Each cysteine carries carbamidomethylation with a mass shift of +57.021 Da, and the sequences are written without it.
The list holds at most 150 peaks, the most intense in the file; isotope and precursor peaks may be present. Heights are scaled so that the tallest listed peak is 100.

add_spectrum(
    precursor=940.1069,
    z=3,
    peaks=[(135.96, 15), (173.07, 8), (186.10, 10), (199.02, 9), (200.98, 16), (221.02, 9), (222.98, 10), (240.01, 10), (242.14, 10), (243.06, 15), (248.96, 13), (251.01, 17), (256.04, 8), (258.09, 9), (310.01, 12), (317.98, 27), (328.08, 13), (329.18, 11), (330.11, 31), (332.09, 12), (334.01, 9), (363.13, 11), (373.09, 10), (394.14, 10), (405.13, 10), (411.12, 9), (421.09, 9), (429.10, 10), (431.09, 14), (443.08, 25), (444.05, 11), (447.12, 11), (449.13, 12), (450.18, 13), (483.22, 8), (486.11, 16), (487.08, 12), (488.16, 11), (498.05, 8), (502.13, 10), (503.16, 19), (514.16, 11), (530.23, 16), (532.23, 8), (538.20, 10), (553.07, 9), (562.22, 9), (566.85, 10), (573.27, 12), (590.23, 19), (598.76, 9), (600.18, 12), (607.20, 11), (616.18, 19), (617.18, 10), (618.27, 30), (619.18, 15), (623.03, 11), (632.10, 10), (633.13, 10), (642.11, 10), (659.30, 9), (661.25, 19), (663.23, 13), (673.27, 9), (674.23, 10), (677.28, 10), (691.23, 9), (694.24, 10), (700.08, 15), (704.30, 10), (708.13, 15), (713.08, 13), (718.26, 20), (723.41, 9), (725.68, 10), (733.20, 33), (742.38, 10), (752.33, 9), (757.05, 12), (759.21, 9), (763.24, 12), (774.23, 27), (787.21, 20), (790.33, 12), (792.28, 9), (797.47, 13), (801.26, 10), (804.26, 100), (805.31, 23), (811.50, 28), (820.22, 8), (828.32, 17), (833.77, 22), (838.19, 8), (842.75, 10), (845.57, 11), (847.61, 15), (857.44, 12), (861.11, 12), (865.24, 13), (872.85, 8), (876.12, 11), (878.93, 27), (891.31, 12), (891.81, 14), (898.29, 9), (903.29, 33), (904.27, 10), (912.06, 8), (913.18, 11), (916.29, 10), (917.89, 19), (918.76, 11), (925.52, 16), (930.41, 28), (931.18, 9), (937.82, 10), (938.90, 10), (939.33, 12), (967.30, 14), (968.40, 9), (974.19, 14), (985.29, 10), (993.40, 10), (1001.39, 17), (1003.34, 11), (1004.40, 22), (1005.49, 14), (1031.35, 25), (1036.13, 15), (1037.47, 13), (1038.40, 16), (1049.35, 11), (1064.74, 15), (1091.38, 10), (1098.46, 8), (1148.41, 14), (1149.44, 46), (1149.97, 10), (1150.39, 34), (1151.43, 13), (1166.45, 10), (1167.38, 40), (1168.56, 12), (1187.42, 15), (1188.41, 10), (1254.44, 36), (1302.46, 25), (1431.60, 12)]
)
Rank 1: VTFTPETDFAGPSTISYTVADDNNQK (prob. 0.99)
Mods: none
Theoretical neutral mass: 2817.2981 Da
Error: +0.3 ppm
Stretches of unproven order: V1-T2, F3-T4, P5-D8, A10-G11, P12-I15, N23-K26
Marked peaks: 135.96 imm. Y; 173.07 a2; 200.98 b2; 258.09 y2-NH3; 330.11 b3-H2O; 431.09 b4-H2O; 449.13 b4; 486.11 y4-NH3; 503.16 y4; 600.18 y5-H2O; 618.27 y5; 619.18 y5 iso1; 733.20 y6; 787.21 y7-NH3; 804.26 y7; 805.31 y7 iso1; 891.31 b8; 903.29 y8; 904.27 y8 iso1; 1004.40 y9; 1005.49 y9 iso1; 1038.40 b9; 1091.38 b10-H2O; 1148.41 b11-H2O; 1149.44 b22-H2O²⁺ or y10-H2O; 1166.45 b11; 1167.38 y10; 1168.56 y10 iso1; 1254.44 y11

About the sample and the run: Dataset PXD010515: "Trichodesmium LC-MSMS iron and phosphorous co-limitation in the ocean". The sample material stems from Trichodesmium erythraeum IMS101. Sample conditions: strain: IMS101. Digestion of the proteins employed trypsin. The peptides were measured on Orbitrap Fusion. Fragments were measured at unit resolution, so match them within 0.5 m/z.